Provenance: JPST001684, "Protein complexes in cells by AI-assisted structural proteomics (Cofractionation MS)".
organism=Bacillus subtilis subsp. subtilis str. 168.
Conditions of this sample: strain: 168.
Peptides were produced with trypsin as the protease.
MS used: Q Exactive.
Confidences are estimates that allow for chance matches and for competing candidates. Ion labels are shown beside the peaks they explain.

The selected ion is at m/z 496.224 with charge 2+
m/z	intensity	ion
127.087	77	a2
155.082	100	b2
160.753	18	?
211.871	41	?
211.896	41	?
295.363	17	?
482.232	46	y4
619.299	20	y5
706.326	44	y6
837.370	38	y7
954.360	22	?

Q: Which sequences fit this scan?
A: GPMSHGSRY
Certainty: firm, 99%

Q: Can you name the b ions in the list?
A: b2.

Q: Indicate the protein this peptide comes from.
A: Large ribosomal subunit protein uL3 (rplC, P42920), residues 131 to 139.

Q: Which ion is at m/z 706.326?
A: The peak at m/z 706.326 is the ion y6, which here means the last 6 residues (SHGSRY), charge 1+.